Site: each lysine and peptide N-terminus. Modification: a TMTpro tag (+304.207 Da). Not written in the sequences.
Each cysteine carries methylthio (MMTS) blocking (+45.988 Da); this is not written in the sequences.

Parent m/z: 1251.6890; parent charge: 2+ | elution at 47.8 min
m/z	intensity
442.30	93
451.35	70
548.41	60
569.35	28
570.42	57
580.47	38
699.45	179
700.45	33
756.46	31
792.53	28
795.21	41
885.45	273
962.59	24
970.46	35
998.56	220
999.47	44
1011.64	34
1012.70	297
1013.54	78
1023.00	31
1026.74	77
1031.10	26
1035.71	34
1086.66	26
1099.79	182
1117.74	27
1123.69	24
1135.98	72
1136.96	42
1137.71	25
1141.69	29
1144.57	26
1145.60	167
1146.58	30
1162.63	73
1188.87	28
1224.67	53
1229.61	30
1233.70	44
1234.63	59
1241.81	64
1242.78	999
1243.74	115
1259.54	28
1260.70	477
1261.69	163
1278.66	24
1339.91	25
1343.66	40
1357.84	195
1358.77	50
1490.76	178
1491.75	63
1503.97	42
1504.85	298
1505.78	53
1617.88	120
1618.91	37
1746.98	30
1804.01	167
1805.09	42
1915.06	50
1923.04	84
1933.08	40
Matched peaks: b8+ at 1260.70; y7+ at 1504.85; y3+ at 1012.70; b5+ at 885.45; b6+ at 998.56; y6+ at 1357.84; b3+ at 699.45; b10+ at 1490.76; y10+ at 1804.01; b7+ at 1145.60; b8+ M+1 at 1261.69; y8+ at 1617.88; b1+ at 442.30; b11+ at 1923.04; y3+ M+1 at 1013.54; y1+ at 451.35; b10+ M+1 at 1491.75; b2+ at 570.42; y7+ M+1 at 1505.78; y6+ M+1 at 1358.77; y11-H2O+ at 1915.06; b6+ M+1 at 999.47; y10+ M+1 at 1805.09; y11+ at 1933.08; b9-H2O+ at 1343.66; y2+ at 580.47; y8+ M+1 at 1618.91; a6+ at 970.46; b3+ M+1 at 700.45; b4+ at 756.46; b7+ M+1 at 1146.58; y9+ at 1746.98; y4+ at 1141.69; y12++ at 1031.10; y6-H2O+ at 1339.91; y4-H2O+ at 1123.69
Sequence: HQEGEIFDTEKEK, 0.99
Modified residues: only the fixed ones
Formula: C92[13C]21H179N21[15N]6O35
Calculated monoisotopic mass: 2501.3584 Da
Error: +2.0 ppm
Explained intensity: 62%
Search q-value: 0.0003
Source protein: Large ribosomal subunit protein eL6 (RPL6, Q02878)
Residues: 227-239
Species: Homo sapiens
Observed mass: 2501.363 Da
Residues the ladder does not order: none

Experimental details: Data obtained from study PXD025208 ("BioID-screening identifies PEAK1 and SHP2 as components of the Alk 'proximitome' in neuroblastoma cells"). The sample under study is from Homo sapiens. The proteins had been digested by trypsin. Run on Orbitrap Fusion Lumos, fragmented with CID. MS2 resolution: low (0.5 m/z tolerance).